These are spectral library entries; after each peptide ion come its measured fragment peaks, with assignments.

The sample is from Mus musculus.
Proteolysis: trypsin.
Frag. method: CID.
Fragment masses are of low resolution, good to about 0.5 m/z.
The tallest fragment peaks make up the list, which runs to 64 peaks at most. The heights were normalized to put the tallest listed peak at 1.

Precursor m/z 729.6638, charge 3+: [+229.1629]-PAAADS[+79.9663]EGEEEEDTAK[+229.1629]
#1 376.20(0.46) [y_1]
#2 377.16(0.13) [y_1 isotope]
#3 387.90(0.05)
#4 398.15(0.03) [b_2]
#5 447.18(0.23) [y_2]
#6 448.24(0.06) [y_2 isotope]
#7 459.15(0.09)
#8 469.26(0.03) [b_3]
#9 508.00(0.04)
#10 517.06(0.04)
#11 520.36(0.05) [b_9-H3PO4(2+)]
#12 540.26(0.03) [b_4]
#13 548.32(0.09) [y_3]
#14 569.71(0.03)
#15 585.13(0.12) [b_10-H3PO4(2+)]
#16 620.30(0.03)
#17 633.97(0.07)
#18 640.65(0.05)
#19 645.19(0.14) [y_4-H2O]
#20 646.17(0.06) [y_4-H2O isotope]
#21 649.72(0.18) [b_11-H3PO4(2+)]
#22 655.30(0.03) [b_5]
#23 658.20(0.03)
#24 663.23(0.10) [y_4]
#25 664.30(0.08)
#26 672.15(0.03)
#27 675.82(0.03)
#28 680.64(0.04)
#29 681.25(0.08)
#30 685.29(0.14)
#31 703.49(0.03)
#32 705.44(0.05)
#33 709.02(0.03)
#34 712.05(0.04)
#35 714.20(0.15) [b_12-H3PO4(2+)]
#36 717.89(0.17) [y_11-H3PO4(2+)]
#37 719.03(0.03)
#38 720.60(0.05)
#39 721.33(0.03)
#40 762.93(0.11) [b_12(2+)]
#41 771.76(0.08)
#42 774.19(0.07)
#43 775.26(0.04)
#44 792.15(0.04)
#45 793.28(0.03)
#46 813.02(0.03)
#47 816.40(0.08)
#48 820.56(0.04)
#49 821.98(0.04)
#50 848.79(0.11)
#51 853.09(0.05)
#52 854.17(0.03)
#53 862.20(0.15) [b_14-H2O(2+) or b_14-NH3(2+)]
#54 865.00(0.07)
#55 865.66(0.07)
#56 871.19(0.62) [b_14(2+)]
#57 897.69(1.00) [b_15-H2O(2+)]
#58 905.94(0.04)
#59 906.82(0.37) [b_15(2+)]
#60 1137.25(0.04) [b_9]
#61 1138.32(0.07)
#62 1266.32(0.03) [b_10]
#63 1267.29(0.04)
#64 1396.42(0.03)
Confidence: confident

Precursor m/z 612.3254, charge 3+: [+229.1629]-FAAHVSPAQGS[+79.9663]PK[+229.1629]
#1 328.83(0.30) [b_4(2+)]
#2 355.88(0.09)
#3 357.05(0.12)
#4 364.39(0.09)
#5 376.25(0.14) [y_1]
#6 378.31(0.13) [b_5(2+)]
#7 412.83(0.19)
#8 421.81(0.53) [b_6(2+)]
#9 423.29(0.10)
#10 439.60(0.10) [y_6-H2O(2+) or y_10(3+)]
#11 448.30(0.74)
#12 470.45(0.13)
#13 473.16(0.73) [y_2]
#14 474.28(0.18) [y_2 isotope]
#15 488.62(0.12)
#16 491.68(0.21) [y_8-H3PO4(2+)]
#17 497.31(0.66) [y_7(2+)]
#18 505.79(0.29) [b_8(2+)]
#19 509.88(0.08)
#20 514.23(0.17)
#21 516.65(0.08)
#22 519.25(0.14) [b_3]
#23 532.12(0.08)
#24 540.98(0.52) [y_8(2+)]
#25 542.27(0.14) [y_3-H3PO4]
#26 545.52(0.09)
#27 546.99(0.20)
#28 554.12(0.13)
#29 560.84(0.08) [b_9-H2O(2+)]
#30 562.42(0.11)
#31 563.28(0.92)
#32 567.80(0.44)
#33 569.85(0.55) [b_9(2+)]
#34 572.27(0.08)
#35 573.63(0.31)
#36 584.20(0.16)
#37 585.68(0.22)
#38 587.85(0.50)
#39 590.34(0.16) [y_9(2+)]
#40 591.65(0.10)
#41 594.18(0.32)
#42 595.11(0.13)
#43 596.13(0.17)
#44 598.04(0.23)
#45 599.18(0.32) [y_4-H3PO4]
#46 600.49(0.27)
#47 602.25(0.09)
#48 603.30(0.50)
#49 606.14(0.08) [parent-H2O(3+)]
#50 624.12(0.13)
#51 632.85(1.00) [b_11-H3PO4(2+)]
#52 654.57(0.40)
#53 656.20(0.24) [b_4]
#54 657.20(0.09) [b_4 isotope]
#55 662.21(0.09)
#56 685.06(0.10)
#57 697.15(0.10) [y_4]
#58 755.32(0.30) [b_5]
#59 756.43(0.08) [b_5 isotope]
#60 824.35(0.11) [b_6-H2O]
#61 842.25(0.61) [b_6]
#62 843.20(0.14) [b_6 isotope]
#63 895.26(0.12)
#64 993.26(0.09) [y_7]
Confidence: confident